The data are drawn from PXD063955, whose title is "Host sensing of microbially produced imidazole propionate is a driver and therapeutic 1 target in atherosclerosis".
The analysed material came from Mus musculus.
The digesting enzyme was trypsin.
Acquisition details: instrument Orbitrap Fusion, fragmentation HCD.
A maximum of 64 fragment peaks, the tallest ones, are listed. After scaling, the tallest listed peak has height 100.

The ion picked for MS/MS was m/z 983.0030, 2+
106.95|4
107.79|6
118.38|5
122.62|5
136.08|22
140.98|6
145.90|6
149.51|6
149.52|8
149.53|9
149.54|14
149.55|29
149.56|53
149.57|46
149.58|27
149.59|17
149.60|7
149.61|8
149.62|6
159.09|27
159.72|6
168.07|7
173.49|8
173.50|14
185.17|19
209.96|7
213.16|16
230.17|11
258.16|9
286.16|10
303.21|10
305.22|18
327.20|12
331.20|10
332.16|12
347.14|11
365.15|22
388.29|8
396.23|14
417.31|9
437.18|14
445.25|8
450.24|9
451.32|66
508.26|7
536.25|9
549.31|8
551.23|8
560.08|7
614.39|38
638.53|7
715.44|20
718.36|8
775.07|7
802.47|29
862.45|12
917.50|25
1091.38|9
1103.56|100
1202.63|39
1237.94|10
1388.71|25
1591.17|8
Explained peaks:
- y1 +K[TMTpro], 451.32
- y2 +Y, 614.39
- y3 +T, 715.44
- y4 +S, 802.47
- y5 +D, 917.50
- y7 +GE, 1103.56
- y8 +V, 1202.63
- y9 +W, 1388.71
- b2 +VL, 213.16
- b3 +N, 327.20
- b7, 862.45
- b4-H2O, 396.23
- a2, 185.17
- internal-WV-CO, 258.16
- internal-WV, 286.16
- internal-NSY-H2O, 347.14
- internal-NSY, 365.15
- internal-SYW, 437.18
- internal-SYWV, 536.25
- internal-NSYW, 551.23
- imm Y, 136.08
- imm W, 159.09
- intact tag, 305.22
Call: VLNSYWVGEDSTYK[TMTpro] (99%)
Mods: a TMTpro tag on K14 | Formula: C84[13C]7H134N18[15N]2O28 | Intensity explained: 55%